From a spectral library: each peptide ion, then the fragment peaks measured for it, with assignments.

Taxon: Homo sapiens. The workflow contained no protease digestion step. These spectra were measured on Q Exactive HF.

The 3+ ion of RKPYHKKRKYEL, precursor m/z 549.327
129.102; 100 / 836.497; 56 y6 / 964.593; 39 y7 / 682.376; 23 b5 / 130.756; 23 / 136.076; 18 Y immonium / 209.256; 13 / 523.019; 12
132.102; 11 y1 / 130.765; 11 / 708.405; 9 y5 / 226.155; 9 / 157.108; 9 / 545.319; 9 b4 / 654.384; 9 a5 / 327.696; 8
130.743; 7 / 1040.747; 7 / 1096.465; 7 / 285.203; 7 b2 / 268.177; 7 b2-NH3 / 995.684; 6 / 115.087; 6 / 595.017; 6
531.307; 6 / 243.134; 6 y2-H2O / 405.739; 6 b6++ / 669.349; 5 / 266.162; 5 / 398.184; 5 int(PYH) / 378.745; 5 / 397.206; 4
310.177; 4 / 130.050; 4 / 170.642; 4 / 130.730; 4 / 130.718; 4 / 119.682; 4
Confidence: near certain

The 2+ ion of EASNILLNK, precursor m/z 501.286
487.324; 100 y4 / 261.156; 88 y2 / 374.240; 70 y3 / 83.705; 44 / 129.103; 43 y1-H2O / 403.158; 41 / 497.236; 39 b5-H2O / 130.791; 37
155.082; 32 / 384.153; 30 b4-H2O / 183.077; 29 b2-H2O / 173.093; 28 a2 / 600.409; 27 y5 / 452.215; 26 / 801.487; 25 y7 / 86.097; 24 L/I immonium
147.113; 20 y1 / 226.119; 20 / 102.056; 19 a1 / 209.217; 18 / 244.130; 16 y2-NH3 / 434.204; 15 / 84.081; 15 K-NH3 immonium / 201.087; 14 b2
227.176; 14 int(IL) / 321.121; 14 / 130.784; 12 / 497.307; 12 / 714.456; 11 y6 / 366.142; 11 / 428.251; 11 y8-NH3++ / 270.109; 10 b3-H2O
565.300; 10 / 270.146; 10 / 469.242; 10 / 130.799; 10 / 597.568; 9 / 84.045; 9 E-H2O immonium / 601.208; 9 / 341.221; 9 int(NIL)
438.977; 9 / 523.143; 9 / 130.087; 8 y1-NH3 / 339.131; 8 / 200.141; 8 int(NI-CO) / 130.812; 8 / 428.181; 7 / 105.170; 7
375.147; 7 / 175.108; 7 / 353.721; 7 / 184.073; 7 / 228.135; 7 int(NI) / 242.114; 7 / 302.250; 7 / 315.167; 7 int(SNI)
229.627; 7 / 72.082; 6 / 253.517; 6 / 199.182; 6 int(IL-CO) / 304.125; 6 / 273.194; 6 / 130.774; 6 / 120.332; 6
94.280; 6 / 130.750; 6 / 170.489; 5 / 174.212; 5 / 89.560; 5 / 84.018; 5 / 93.211; 5 / 159.598; 5
113.165; 5 / 83.684; 5 / 99.544; 4 / 73.998; 4 / 99.411; 4
Confidence: near certain

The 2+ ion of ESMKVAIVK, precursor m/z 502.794
129.103; 100 y1-H2O / 147.113; 60 y1 / 84.081; 52 K-NH3 immonium / 986.569; 49 / 130.087; 47 y1-NH3 / 72.082; 46 V immonium / 86.097; 42 L/I immonium / 246.181; 26 y2
486.879; 25 / 529.371; 25 y5 / 130.787; 21 / 299.062; 20 / 83.705; 20 / 70.066; 17 / 208.876; 16 / 657.466; 16 y6
628.313; 16 b6-H2O / 130.801; 15 / 83.711; 15 / 759.404; 14 b7 / 104.053; 13 M immonium / 87.045; 11 / 130.778; 11 / 646.323; 10 b6
219.135; 10 / 120.081; 10 / 171.076; 10 / 214.108; 9 / 89.060; 9 / 199.071; 9 b2-H2O / 84.045; 9 E-H2O immonium / 102.055; 9 a1
557.275; 8 b5-H2O / 189.087; 8 a2 / 840.455; 8 / 430.301; 8 y4 / 217.082; 8 b2 / 866.662; 8 / 575.285; 8 b5 / 136.076; 7
523.150; 7 / 415.036; 7 / 201.124; 7 / 167.056; 7 / 243.134; 7 / 754.333; 7 / 741.395; 7 b7-H2O / 130.763; 5
788.503; 5 y7 / 126.055; 5 / 284.197; 5 int(VAI) / 228.170; 5 y2-H2O / 614.405; 5 / 458.203; 5 b4-H2O / 347.998; 5 / 130.793; 5
259.128; 4 / 159.076; 4 / 133.086; 4 / 142.086; 4 / 173.128; 4 / 394.757; 4 y7++ / 74.061; 4 / 301.146; 4
93.154; 4 / 109.065; 4 / 161.411; 3 / 94.904; 3 / 127.408; 3 / 84.194; 3 / 116.100; 3
Confidence: near certain